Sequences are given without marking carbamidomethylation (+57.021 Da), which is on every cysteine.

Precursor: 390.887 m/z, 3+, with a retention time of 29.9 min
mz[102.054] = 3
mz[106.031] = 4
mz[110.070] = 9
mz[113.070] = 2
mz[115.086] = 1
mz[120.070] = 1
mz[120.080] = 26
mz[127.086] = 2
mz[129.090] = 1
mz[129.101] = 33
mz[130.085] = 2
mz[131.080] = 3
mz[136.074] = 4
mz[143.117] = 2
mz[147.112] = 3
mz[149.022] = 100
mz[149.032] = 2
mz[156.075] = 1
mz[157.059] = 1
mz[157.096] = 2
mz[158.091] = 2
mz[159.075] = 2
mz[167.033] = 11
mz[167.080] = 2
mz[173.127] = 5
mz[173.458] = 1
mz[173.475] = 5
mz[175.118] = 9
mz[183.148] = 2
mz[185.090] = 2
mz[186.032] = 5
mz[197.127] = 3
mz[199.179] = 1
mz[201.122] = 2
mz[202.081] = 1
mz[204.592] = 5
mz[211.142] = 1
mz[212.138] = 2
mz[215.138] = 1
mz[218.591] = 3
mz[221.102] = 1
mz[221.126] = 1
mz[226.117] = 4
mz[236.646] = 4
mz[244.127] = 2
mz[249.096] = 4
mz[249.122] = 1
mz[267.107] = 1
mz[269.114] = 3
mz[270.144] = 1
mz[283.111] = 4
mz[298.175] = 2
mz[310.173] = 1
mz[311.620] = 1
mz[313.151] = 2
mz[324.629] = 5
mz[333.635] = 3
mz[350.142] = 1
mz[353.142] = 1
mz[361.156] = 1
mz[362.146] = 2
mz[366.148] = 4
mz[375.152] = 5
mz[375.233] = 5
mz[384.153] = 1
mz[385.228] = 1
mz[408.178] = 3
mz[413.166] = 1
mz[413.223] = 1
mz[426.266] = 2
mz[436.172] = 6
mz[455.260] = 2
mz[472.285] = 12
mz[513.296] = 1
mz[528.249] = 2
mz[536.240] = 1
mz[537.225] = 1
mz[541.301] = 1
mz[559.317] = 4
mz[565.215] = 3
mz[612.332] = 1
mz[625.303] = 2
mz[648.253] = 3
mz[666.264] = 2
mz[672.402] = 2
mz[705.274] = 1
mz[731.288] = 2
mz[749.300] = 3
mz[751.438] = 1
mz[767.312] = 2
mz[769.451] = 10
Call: ASDKPLSPSLR - 0.90
Modified residues: none
Monoisotopic mass: 1169.6404 Da
Bond coverage: 7 of 10
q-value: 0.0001
Marked peaks:
y1	175.118
y3	375.233
y4	472.285
y4(2+)	236.646
y5	559.317
y6	672.402
y7	769.451
y7(2+)	385.228
b2	159.075
b6	612.332
y1-NH3	158.091
y4-NH3	455.260
y5-H2O	541.301
y7-H2O	751.438
a2	131.080

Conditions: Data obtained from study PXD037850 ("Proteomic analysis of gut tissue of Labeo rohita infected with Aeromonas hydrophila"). Sample from Labeo rohita. Sample conditions: material: intestine tissue; treatment: vehicle (PBS injection); time: 48 hours post infection. Proteins were subjected to digestion with trypsin. Instrument = Orbitrap Fusion; fragmentation = HCD.